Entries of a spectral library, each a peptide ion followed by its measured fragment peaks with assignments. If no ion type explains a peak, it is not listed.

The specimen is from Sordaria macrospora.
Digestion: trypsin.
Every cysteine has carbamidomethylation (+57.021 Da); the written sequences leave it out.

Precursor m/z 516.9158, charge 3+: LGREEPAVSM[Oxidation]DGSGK
129.1022/16(y1-H2O) 141.1018/4(int PA-CO) 147.1133/4(y1) 169.0970/5(int PA) 204.1336/4(y2)
291.1657/3(y3) 348.1872/14(y4) 349.1453/3(y7²⁺) 463.2135/16(y5) 472.2152/6(int GREE)
546.2498/6(y6-CH4SO) 557.3035/6(a5) 567.2861/3(b5-H2O) 585.2988/33(b5) 610.2518/9(y6)
633.2839/38(y7-CH4SO) 679.2714/4(y7-H2O) 682.3564/18(b6) 697.2819/60(y7) 725.3937/36(a7)
732.3499/14(y8-CH4SO) 735.3719/3(b7-H2O) 753.3916/100(b7) 796.3488/20(y8) 824.4604/10(a8)
852.4592/10(b8) 867.3876/2(y9)
Match probability: 99%

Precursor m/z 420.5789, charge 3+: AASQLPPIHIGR
101.0714/3(imm. Q) 110.0713/3(imm. H) 115.0868/15(a2) 143.0814/12(b2) 159.0759/1(int AS)
175.1189/2(y1) 183.1490/6(int LP-CO) 198.0874/2(int SQ-H2O) 211.1440/4(int LP) 216.0977/23(int SQ)
230.1127/1(b3) 232.1399/3(y2) 269.1246/1(int ASQ-H2O) 287.1352/1(int ASQ) 298.1871/1(y5²⁺)
308.1981/2(int LPP) 329.1811/2(int SQL) 340.1624/1(b4-H2O) 345.2239/5(y3) 451.7812/2(y8²⁺)
482.2828/17(y4) 595.3684/4(y5) 692.4198/48(y6) 789.4729/100(y7) 902.5548/4(y8)
1013.5895/3(y9-NH3)
Match probability: 99%

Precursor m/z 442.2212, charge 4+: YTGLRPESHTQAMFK
129.1021/30(y1-H2O) 130.0862/17(y1-NH3) 136.0755/100(imm. Y) 147.1129/16(y1) 237.1229/17(a2)
265.1185/3(b2) 276.1686/2(y2-H2O) 294.1805/10(y2) 301.1487/5(int TQA) 466.2226/3(y8-H2O²⁺)
501.2546/10(y13³⁺) 607.2899/5(y5-NH3) 624.3143/5(y5) 725.3647/18(y6) 949.4612/7(y8)
1602.8064/21(y14)
Match probability: 99%

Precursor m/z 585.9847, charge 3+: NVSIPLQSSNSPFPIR
175.1190/20(y1) 183.1491/36(int IP-CO) 186.1232/100(a2) 197.0918/5(b2-NH3) 211.1438/25(int IP)
214.1183/52(b2) 216.0970/5(int QS) 217.1343/7(int PF-CO) 242.1509/3(int LQ) 245.1275/4(int PF)
283.1400/54(b3-H2O) 288.2017/4(y2) 301.1513/9(b3) 339.2025/36(int PLQ) 368.2293/11(y3-NH3)
385.2555/42(y3) 396.2227/22(b4-H2O) 414.2340/5(b4) 426.2341/6(int PLQS) 511.2888/3(b5)
532.3243/11(y4) 627.3097/3(int PLQSSN) 629.3762/90(y5) 698.3961/3(y6-H2O) 716.4077/31(y6)
830.4481/27(y7) 900.4487/7(y8-NH3) 917.4844/23(y8) 986.4988/6(y9-H2O) 987.4901/19(y9-NH3)
1004.5158/57(y9) 1114.5537/10(y10-H2O) 1115.5581/27(y10-NH3) 1132.5725/25(y10) 1228.6357/3(y11-NH3)
1325.6846/16(y12-NH3)
Match probability: 99%

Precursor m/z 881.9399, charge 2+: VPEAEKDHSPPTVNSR
169.1338/2(a2) 175.1191/4(y1) 197.1293/4(b2) 227.1029/6(int PE) 262.1518/2(y2)
298.1408/5(int PEA) 308.1616/1(b3-H2O) 326.1705/3(b3) 369.2157/1(a4) 376.1943/6(y3)
397.2096/6(b4) 427.1825/5(int PEAE) 468.2196/2(int KDHS) 475.2593/2(y4) 526.2478/12(b5)
555.2754/2(y10²⁺) 619.3123/7(y11²⁺) 654.3474/11(b6) 670.3046/3(int PEAEKD) 673.3632/8(y6)
674.8320/2(y12-H2O²⁺) 683.8373/4(y12²⁺) 719.3568/19(y13²⁺) 751.3647/12(b14²⁺) 753.3862/2(y7-NH3)
769.3673/18(b7) 770.4144/100(y7) 774.8694/3(y14-H2O²⁺) 783.8795/7(y14²⁺) 823.4003/9(y15-H2O²⁺)
832.4036/51(y15²⁺) 857.4454/39(y8) 872.9345/51(precursor-H2O²⁺) 878.4333/6(a8) 888.4093/2(b8-H2O)
906.4347/17(b8) 965.4700/2(a9) 975.4531/12(b9-H2O) 976.4826/2(y9-H2O) 993.4625/36(b9)
994.5040/65(y9) 1109.5322/36(y10) 1237.6282/20(y11) 1366.6694/8(y12) 1387.6759/3(b13)
1437.7039/4(y13) 1566.7451/8(y14)
Match probability: 99%

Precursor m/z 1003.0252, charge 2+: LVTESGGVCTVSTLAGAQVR
175.1192/5(y1) 185.1650/10(a2) 201.1243/1(int VT) 203.1034/1(int TE-CO) 213.0881/1(int TE-H2O)
213.1601/9(b2) 231.0985/5(int TE) 274.1895/2(y2) 296.1970/3(b3-H2O) 300.1199/2(int TES-H2O)
301.1520/2(int SGGV) 314.2080/5(b3) 318.1298/5(int TES) 402.2469/6(y3) 425.2393/3(b4-H2O)
443.2516/2(b4) 473.2826/3(y4) 512.2712/1(b5-H2O) 530.3044/21(y5) 569.2935/1(b6-H2O)
584.3188/1(y6-NH3) 601.3416/22(y6) 616.3311/1(a7) 626.3152/7(b7-H2O) 644.3254/5(b7)
714.4260/12(y7) 725.3839/5(b8-H2O) 743.3926/5(b8) 815.4753/13(y8) 902.5061/50(y9)
986.4642/3(b10-H2O) 1085.5327/1(b11-H2O) 1102.6211/27(y11) 1244.6344/3(y12-H2O) 1245.6158/2(y12-NH3)
1262.6469/100(y12) 1361.7183/17(y13) 1418.7396/25(y14) 1562.7966/28(y16) 1673.8201/1(y17-H2O)
1691.8376/7(y17) 1792.8811/9(y18)
Match probability: 99%